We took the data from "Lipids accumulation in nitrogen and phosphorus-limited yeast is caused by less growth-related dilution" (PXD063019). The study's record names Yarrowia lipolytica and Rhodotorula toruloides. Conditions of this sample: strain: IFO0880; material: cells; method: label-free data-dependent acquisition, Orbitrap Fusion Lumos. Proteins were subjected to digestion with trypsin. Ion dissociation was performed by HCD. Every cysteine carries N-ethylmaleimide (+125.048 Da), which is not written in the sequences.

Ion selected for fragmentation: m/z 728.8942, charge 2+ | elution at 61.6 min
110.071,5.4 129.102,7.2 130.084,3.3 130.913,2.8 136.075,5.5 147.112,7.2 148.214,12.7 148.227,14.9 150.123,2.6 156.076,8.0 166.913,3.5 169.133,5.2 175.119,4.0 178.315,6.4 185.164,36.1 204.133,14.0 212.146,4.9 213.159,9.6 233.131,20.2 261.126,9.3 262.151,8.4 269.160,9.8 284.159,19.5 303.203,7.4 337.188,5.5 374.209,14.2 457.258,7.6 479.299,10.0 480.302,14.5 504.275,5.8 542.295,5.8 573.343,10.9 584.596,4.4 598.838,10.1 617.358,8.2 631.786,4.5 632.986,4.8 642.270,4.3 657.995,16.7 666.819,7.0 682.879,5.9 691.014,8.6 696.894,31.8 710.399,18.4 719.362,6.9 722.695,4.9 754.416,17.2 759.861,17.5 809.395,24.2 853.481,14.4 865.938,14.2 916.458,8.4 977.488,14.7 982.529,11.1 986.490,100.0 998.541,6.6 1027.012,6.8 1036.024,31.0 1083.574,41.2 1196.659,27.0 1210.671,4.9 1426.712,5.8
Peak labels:
- immonium H, 110.07
- y(1), 175.12
- a(2), 233.13
- b(2), 261.13
- y(2), 262.15
- b(3), 374.21
- y(4), 504.28
- y(9)(2+), 542.30
- y(10)(2+), 598.84
- y(5), 617.36
- parent-CH4SO(2+), 696.89
- y(6), 754.42
- y(7), 853.48
- y(8), 982.53
- y(9), 1083.57
- y(10), 1196.66
Interpretation: M[+15.9949]ILTEVHLLESR
Posterior probability: 0.99
PTMs: oxidation on M1
Calculated mass: 1455.7756 Da
Share of listed intensity explained: 30%
Observed mass: 1455.774 Da
Order not fixed by the main ion series: M1-I2, L9-E10